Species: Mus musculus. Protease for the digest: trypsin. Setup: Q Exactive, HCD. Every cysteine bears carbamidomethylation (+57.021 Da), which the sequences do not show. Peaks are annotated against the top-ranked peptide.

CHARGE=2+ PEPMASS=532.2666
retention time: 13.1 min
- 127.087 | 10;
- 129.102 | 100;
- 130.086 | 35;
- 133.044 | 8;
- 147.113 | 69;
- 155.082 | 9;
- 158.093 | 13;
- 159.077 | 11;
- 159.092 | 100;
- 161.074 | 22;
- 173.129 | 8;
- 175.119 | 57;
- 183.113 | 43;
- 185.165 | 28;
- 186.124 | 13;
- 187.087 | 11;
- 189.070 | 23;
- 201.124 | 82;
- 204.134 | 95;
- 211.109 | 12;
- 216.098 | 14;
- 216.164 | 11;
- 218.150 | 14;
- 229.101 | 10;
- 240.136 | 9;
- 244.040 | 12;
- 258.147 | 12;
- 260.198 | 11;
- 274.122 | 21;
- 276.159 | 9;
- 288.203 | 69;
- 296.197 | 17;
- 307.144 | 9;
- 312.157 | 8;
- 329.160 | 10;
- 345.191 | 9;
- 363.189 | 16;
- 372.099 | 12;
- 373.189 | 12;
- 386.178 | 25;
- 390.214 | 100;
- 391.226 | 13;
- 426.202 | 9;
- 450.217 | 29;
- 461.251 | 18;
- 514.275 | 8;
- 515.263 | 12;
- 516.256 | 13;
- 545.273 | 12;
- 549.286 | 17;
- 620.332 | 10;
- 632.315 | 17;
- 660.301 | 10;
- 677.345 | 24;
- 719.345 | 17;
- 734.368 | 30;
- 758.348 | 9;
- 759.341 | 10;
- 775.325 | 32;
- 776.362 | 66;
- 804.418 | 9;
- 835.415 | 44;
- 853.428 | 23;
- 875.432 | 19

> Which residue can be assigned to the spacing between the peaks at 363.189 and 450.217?
The step is 87.028; serine (S) has residue mass 87.032 and matches it.

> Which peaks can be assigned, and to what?
  147.113 y1
  276.159 y2
  363.189 y3
  450.217 y4
  549.286 y5
  620.332 y6
  677.345 y7
  734.368 y8
  835.415 y9
  129.102 y1-H2O
  130.086 y1-NH3
  258.147 y2-H2O
  211.109 b2-H2O
  312.157 b3-H2O
  426.202 b5-H2O
  201.124 a2
  216.098 int(TGG)

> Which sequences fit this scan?
EVTGGAVSSEK
Probability: 99%
Other contenders: nothing close

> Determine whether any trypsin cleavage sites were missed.
Zero.

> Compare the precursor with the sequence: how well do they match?
With a calculated m/z of 532.2669, the error comes to -0.6 ppm.

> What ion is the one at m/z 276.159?
m/z 276.159 is assigned as y2, that is, the last 2 residues (EK), charge 1+.